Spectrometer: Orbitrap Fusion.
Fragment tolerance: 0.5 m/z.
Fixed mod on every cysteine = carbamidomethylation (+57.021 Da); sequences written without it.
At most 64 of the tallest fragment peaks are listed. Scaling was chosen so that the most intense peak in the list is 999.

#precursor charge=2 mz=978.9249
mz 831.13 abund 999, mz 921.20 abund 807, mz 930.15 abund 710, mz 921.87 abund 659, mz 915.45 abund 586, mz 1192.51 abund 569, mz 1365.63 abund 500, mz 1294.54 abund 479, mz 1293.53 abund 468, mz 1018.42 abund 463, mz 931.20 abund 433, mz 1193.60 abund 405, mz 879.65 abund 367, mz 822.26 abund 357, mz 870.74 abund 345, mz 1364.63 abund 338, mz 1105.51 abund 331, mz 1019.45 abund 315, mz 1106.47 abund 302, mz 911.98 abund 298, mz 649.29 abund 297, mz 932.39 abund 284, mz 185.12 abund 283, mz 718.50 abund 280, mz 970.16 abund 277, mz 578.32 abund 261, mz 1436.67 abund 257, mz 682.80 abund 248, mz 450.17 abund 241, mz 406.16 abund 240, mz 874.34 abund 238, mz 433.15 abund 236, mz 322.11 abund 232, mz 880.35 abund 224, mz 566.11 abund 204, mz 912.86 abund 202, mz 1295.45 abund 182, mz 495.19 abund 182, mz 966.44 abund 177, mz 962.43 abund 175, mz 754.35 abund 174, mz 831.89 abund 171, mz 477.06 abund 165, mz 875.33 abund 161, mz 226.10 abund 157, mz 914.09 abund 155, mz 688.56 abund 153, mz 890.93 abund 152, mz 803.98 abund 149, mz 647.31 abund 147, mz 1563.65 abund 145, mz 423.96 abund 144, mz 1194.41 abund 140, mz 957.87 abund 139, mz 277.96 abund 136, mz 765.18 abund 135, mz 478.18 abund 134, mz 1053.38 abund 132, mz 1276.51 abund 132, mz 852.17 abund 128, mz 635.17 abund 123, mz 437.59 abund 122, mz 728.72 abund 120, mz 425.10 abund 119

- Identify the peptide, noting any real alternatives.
  ES(ph)PGAAATSSSGPQAQQHR(+10)
P(correct): 0.99
Not ruled out: none close

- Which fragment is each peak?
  [(185.12, "y1"), (322.11, "y2"), (450.17, "y3"), (578.32, "y4"), (649.29, "y5"), (874.34, "y7"), (1018.42, "y9"), (1105.51, "y10"), (1192.51, "y11"), (1293.53, "y12"), (647.31, "y12^2"), (1364.63, "y13"), (682.80, "y13^2"), (718.50, "y14^2"), (1563.65, "y16"), (831.13, "y17^2"), (765.18, "b8"), (852.17, "b9"), (1276.51, "y12-17"), (495.19, "b6-98"), (566.11, "b7-98"), (921.20, "b10-18"), (433.15, "y3-17 or b4-18"), (754.35, "b9-98 or y15^2"), (930.15, "prec-98^2"), (970.16, "prec-18^2"), (875.33, "y7 13C"), (1019.45, "y9 13C"), (1193.60, "y11 13C"), (1294.54, "y12 13C")]

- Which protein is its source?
  7SK snRNA methylphosphate capping enzyme (MEPCE, Q7L2J0), residues 68 to 86.

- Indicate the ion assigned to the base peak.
  m/z 831.13 corresponds to y17^2, i.e. the last 17 residues (PGAAATSSSGPQAQQHR), charge 2+.

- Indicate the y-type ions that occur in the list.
  y1, y2, y3, y4, y5, y7, y9, y10, y11, y12, y13, y14, y16 and y17.